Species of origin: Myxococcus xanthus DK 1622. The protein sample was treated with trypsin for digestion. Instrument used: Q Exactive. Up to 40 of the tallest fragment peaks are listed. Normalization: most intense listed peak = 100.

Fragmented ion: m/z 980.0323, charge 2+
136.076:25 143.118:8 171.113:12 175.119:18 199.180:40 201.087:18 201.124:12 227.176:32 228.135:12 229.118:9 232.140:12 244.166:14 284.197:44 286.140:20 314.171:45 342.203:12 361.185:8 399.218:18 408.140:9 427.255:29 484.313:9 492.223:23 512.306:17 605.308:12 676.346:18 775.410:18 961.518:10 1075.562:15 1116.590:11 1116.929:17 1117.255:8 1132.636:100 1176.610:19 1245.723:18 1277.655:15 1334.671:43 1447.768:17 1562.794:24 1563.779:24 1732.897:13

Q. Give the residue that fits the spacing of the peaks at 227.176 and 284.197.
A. The residue mass of glycine (G) is 57.021, which matches the gap of 57.021.

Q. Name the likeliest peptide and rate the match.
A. {"IIGIDLGTTNSVVAIMEGR": "99%"}

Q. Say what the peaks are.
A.
ion	m/z
b3	284.197
y13	1334.671
a2	199.180
b2	227.176
y15	1562.794
y4	492.223
int GID	286.140
y11	1176.610
y7	775.410
y6	676.346
y1	175.119
b5	512.306
y14	1447.768
y10	1075.562
y12	1277.655
y17	1732.897
int IG	171.113
int ID-CO	201.124
y5	605.308
int IDL	342.203
y2	232.140
y9	961.518
int ID	229.118
a5	484.313
y3	361.185
int IG-CO	143.118

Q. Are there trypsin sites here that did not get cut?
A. None.